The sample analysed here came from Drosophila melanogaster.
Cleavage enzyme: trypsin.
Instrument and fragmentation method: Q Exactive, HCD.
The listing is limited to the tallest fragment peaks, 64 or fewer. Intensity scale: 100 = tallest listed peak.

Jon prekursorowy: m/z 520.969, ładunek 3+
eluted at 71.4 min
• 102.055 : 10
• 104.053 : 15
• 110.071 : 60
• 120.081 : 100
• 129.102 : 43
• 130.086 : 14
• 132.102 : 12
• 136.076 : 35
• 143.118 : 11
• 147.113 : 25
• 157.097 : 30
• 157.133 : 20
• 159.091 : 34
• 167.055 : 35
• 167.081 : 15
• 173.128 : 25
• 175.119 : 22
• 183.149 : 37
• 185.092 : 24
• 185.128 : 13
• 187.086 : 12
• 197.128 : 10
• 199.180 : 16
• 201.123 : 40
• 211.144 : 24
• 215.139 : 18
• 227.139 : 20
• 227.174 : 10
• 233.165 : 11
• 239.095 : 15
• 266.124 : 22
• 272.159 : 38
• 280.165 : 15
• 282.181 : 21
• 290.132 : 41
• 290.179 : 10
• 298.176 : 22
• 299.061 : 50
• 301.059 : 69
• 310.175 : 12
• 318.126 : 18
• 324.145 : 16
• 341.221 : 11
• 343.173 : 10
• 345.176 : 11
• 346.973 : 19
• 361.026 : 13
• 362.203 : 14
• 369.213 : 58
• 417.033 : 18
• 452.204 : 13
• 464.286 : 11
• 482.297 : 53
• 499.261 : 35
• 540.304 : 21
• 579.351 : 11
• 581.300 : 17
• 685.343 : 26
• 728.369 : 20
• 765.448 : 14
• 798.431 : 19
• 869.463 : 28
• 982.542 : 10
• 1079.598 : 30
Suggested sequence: PSLAIPLALWHQSK
Estimated probability: 99%
Alternatives: n/a
Matched intensity: 45%
Cleavages seen: 11 of 13
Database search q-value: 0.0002
Assigned peaks:
• 102.055 : 10 = none
• 104.053 : 15 = none
• 110.071 : 60 = H immonium
• 120.081 : 100 = none
• 129.102 : 43 = y1-18
• 130.086 : 14 = y1-17
• 132.102 : 12 = none
• 136.076 : 35 = none
• 143.118 : 11 = none
• 147.113 : 25 = y1
• 157.097 : 30 = a2
• 157.133 : 20 = none
• 159.091 : 34 = W immonium
• 167.055 : 35 = none
• 167.081 : 15 = b2-18
• 173.128 : 25 = none
• 175.119 : 22 = none
• 183.149 : 37 = none
• 185.092 : 24 = b2
• 185.128 : 13 = none
• 187.086 : 12 = none
• 197.128 : 10 = none
• 199.180 : 16 = none
• 201.123 : 40 = none
• 211.144 : 24 = none
• 215.139 : 18 = none
• 227.139 : 20 = none
• 227.174 : 10 = none
• 233.165 : 11 = none
• 239.095 : 15 = none
• 266.124 : 22 = none
• 272.159 : 38 = int(SLA)
• 280.165 : 15 = b3-18
• 282.181 : 21 = int(AIP)
• 290.132 : 41 = none
• 290.179 : 10 = none
• 298.176 : 22 = b3
• 299.061 : 50 = none
• 301.059 : 69 = none
• 310.175 : 12 = none
• 318.126 : 18 = none
• 324.145 : 16 = none
• 341.221 : 11 = none
• 343.173 : 10 = y5^2+
• 345.176 : 11 = y3-17
• 346.973 : 19 = none
• 361.026 : 13 = none
• 362.203 : 14 = y3
• 369.213 : 58 = b4
• 417.033 : 18 = none
• 452.204 : 13 = int(WHQ)
• 464.286 : 11 = b5-18
• 482.297 : 53 = b5
• 499.261 : 35 = y4
• 540.304 : 21 = y9^2+
• 579.351 : 11 = b6
• 581.300 : 17 = none
• 685.343 : 26 = y5
• 728.369 : 20 = none
• 765.448 : 14 = none
• 798.431 : 19 = y6
• 869.463 : 28 = y7
• 982.542 : 10 = y8
• 1079.598 : 30 = y9